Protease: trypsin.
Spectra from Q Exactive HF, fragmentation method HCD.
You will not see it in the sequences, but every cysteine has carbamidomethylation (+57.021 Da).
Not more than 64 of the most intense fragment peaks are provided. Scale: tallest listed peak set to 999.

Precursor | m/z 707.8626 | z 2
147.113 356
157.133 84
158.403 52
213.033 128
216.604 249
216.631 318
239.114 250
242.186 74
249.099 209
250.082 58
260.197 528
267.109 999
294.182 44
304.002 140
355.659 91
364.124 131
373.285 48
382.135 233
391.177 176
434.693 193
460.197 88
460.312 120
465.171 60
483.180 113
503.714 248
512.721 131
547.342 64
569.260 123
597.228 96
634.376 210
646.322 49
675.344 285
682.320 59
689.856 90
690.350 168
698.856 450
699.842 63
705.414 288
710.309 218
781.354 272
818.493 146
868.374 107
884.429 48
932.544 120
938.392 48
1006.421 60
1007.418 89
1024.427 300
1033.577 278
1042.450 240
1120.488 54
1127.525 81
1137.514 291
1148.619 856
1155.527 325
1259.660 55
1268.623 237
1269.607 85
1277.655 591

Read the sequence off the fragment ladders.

The precursor m/z of 707.8626 at charge 2+ translates to a neutral mass of 1413.711 Da.

The y series goes from the C-terminus, and its starting value is water plus a proton (19.018):
y1 147.113: +128.095 = K
y2 260.197: +113.084 = L/I
y3 373.285: +113.088 = L/I
y4 460.312: +87.027 = S
y5 547.342: +87.030 = S
y6 634.376: +87.034 = S
y7 705.414: +71.038 = A
y8 818.493: +113.079 = L/I
y9 932.544: +114.051 = N
y10 1033.577: +101.033 = T
y11 1148.619: +115.042 = D
y12 1277.655: +129.036 = E
What is left from the last y ion to MH+: 137.06 = H

Starting from a proton (1.007), the b series reads from the N-terminus:
b2 267.109: +266.102 = possibly E + H (order not shown)
b3 382.135: +115.026 = D
b4 483.180: +101.045 = T
b5 597.228: +114.048 = N
b6 710.309: +113.081 = L/I
b7 781.354: +71.045 = A
b8 868.374: +87.020 = S
b10 1042.450: +174.076 = tentatively S + S
b11 1155.527: +113.077 = L/I
b12 1268.623: +113.096 = L/I
From the last b ion up to MH+ less water: 128.08 = K

Peptide: HEDTNLASSSIIK | calculated mass: 1413.710 Da. The masses do not tell L from I, so that choice is not read from the ladders.

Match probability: 0.99
Annotated peaks: {"147.11": "y1+", "239.11": "a2+", "242.19": "y2-H2O+", "249.10": "b2-H2O+", "260.20": "y2+", "267.11": "b2+", "355.66": "b6++", "364.12": "b3-H2O+", "373.29": "y3+", "382.14": "b3+", "391.18": "b7++", "434.69": "b8++", "460.31": "y4+", "465.17": "b4-H2O+", "483.18": "b4+", "512.72": "b10-H2O++", "547.34": "y5+", "569.26": "b11-H2O++", "597.23": "b5+", "634.38": "y6+", "698.86": "parent-H2O++", "705.41": "y7+", "710.31": "b6+", "781.35": "b7+", "818.49": "y8+", "868.37": "b8+", "932.54": "y9+", "938.39": "b9-NH3+", "1024.43": "b10-H2O+", "1033.58": "y10+", "1042.45": "b10+", "1127.53": "a11+", "1137.51": "b11-H2O+", "1148.62": "y11+", "1155.53": "b11+", "1259.66": "y12-H2O+", "1268.62": "b12+", "1277.66": "y12+"}